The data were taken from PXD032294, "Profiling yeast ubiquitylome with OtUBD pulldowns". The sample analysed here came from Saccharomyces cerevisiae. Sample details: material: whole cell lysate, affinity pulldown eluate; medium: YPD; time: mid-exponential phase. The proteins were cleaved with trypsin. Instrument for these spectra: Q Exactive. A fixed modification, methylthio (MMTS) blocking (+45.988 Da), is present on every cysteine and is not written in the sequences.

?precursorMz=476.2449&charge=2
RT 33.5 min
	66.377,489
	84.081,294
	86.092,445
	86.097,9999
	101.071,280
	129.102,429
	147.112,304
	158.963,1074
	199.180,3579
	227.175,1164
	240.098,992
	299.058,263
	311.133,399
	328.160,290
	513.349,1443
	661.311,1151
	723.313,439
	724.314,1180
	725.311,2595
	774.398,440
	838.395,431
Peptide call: ILDQM[+15.9949]TSK
Estimated confidence: good, 90%
Modifications: oxidation on M5
Calculated mass: 950.4743 Da
Precursor mass error: +1.0 ppm
Explained intensity: 75%
Protein match: Peroxisomal membrane protein import receptor PEX19 (PEX19, Q07418)
Residues: 215-222
Annotation: L/I immonium (86.097); a2 (199.180); y6 (725.311); b2 (227.175); y6-64 (661.311); y7-64 (774.398); y7 (838.395); y1-18 (129.102); y1 (147.112); K-17 immonium (84.081); Q immonium (101.071)